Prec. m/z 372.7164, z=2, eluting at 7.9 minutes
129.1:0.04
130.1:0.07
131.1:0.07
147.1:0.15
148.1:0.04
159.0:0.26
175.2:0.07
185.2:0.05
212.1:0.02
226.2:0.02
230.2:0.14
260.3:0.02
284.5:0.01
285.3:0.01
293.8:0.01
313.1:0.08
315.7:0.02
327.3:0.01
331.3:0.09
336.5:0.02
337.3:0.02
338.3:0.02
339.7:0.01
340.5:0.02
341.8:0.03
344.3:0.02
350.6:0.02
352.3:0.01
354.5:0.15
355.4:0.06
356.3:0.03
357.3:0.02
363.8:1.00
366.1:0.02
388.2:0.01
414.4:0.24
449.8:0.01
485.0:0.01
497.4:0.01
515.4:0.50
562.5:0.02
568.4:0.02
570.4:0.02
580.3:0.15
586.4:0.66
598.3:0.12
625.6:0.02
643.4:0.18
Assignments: {"y1": 147.1, "y2": 260.3, "y3": 357.3, "y4": 414.4, "y5": 515.4, "y6": 586.4, "y7": 643.4, "b2": 159.0, "b3": 230.2, "b4": 331.3, "b7": 598.3, "y1-H2O": 129.1, "y1-NH3": 130.1, "y6-H2O": 568.4, "b7-H2O": 580.3, "a2": 131.1, "b4-H2O or y7-H2O^2": 313.1, "precursor-H2O^2": 363.8}
Candidate: TGATGPIK [99%]
Modifications: none
Elemental formula: C32H57N9O11
Precursor mass error: +0.7 ppm
Explained intensity: 83%
Cleavages seen: 7 of 7
Observed mass: 743.418 Da
Residues the ladder does not order: none

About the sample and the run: Taxonomy: Magallana gigas. Conditions of this sample: material: gill mitochondria. Protein digestion was performed with trypsin. Method used for fragmentation: CID. MS2 resolution: low (0.5 m/z tolerance).